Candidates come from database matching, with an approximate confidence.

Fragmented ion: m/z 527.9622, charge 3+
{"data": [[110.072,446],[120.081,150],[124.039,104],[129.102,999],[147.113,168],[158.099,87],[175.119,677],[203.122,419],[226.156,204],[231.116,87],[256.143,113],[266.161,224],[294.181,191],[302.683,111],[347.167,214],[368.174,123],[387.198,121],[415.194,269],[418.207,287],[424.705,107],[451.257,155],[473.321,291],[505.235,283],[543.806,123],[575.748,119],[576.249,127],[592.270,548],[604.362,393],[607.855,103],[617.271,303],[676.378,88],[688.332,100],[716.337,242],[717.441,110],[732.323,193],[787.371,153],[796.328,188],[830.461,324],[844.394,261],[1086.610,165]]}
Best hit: MVHKPSGQIMAVKR (99%)
Elemental formula: C68H120N22O17S2
Theoretical neutral mass: 1580.8643 Da
Error: +0.3 ppm
Share of listed intensity explained: 36%
Cleavages seen: 7 of 13
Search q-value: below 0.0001
Protein match: Dual specificity mitogen-activated protein kinase kinase 4 (MAP2K4, P45985)
Residues: 119-132
Matched peaks: 110.072 [H immonium], 175.119 [y1], 203.122 [a2], 231.116 [b2], 302.683 [y5(2+)], 368.174 [b3], 424.705 [b8-NH3(2+)], 451.257 [y12(3+)], 473.321 [y4], 543.806 [y10(2+)], 604.362 [y5], 607.855 [y11(2+)], 676.378 [y12(2+)], 717.441 [y6], 1086.610 [y10]

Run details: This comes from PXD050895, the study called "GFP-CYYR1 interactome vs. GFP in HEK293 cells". Species sampled: Homo sapiens. Recorded for this sample: strain: HEK293; material: cell lysate; extract: GFP-Trap affinity pull-down. For digestion, trypsin was used. The instrument was Q Exactive HF-X, and the fragmentation method was HCD.